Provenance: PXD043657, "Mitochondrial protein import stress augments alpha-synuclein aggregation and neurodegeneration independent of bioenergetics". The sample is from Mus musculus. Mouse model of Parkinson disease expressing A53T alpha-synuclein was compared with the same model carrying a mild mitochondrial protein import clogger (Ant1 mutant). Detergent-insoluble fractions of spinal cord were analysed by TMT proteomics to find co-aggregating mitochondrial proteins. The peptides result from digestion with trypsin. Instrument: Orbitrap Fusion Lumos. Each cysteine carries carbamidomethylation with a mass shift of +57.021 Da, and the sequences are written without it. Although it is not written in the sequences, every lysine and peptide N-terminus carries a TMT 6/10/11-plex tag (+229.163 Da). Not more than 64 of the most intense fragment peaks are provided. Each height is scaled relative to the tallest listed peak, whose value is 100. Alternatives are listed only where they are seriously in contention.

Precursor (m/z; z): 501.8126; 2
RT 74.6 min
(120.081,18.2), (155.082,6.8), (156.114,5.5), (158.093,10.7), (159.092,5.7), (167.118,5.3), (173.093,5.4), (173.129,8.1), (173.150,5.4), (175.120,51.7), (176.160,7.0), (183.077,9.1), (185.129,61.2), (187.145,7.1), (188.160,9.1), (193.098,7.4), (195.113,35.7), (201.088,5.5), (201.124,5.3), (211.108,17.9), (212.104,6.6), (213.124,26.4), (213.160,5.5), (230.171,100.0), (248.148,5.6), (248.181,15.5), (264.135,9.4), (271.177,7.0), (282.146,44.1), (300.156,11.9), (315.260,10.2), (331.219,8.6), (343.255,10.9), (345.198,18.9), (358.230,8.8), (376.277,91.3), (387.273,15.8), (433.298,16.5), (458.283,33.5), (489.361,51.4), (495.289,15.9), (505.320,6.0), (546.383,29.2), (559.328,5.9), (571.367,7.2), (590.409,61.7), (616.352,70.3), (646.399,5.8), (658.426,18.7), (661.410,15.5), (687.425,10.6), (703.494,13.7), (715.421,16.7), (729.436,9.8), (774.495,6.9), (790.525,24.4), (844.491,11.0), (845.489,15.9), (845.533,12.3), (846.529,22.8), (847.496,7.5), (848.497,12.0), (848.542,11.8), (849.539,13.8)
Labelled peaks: y1 = 175.120 | y3 = 387.273 | y6 = 658.426 | b1 = 345.198 | b2 = 458.283 | b3 = 559.328 | b4 = 616.352 | b5 = 715.421 | y1-NH3 = 158.093 | y2-NH3 = 271.177 | a5 = 687.425 | tag ion = 230.171
Proposed peptide: DLTGVLR
Confidence: 0.95
Modified residues: only the fixed ones | Theoretical neutral mass: 1001.6072 Da | Precursor mass error: +3.4 ppm | Cleavages seen: 6 of 6 | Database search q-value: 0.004 | Species: Mus musculus | Order taken from the database: none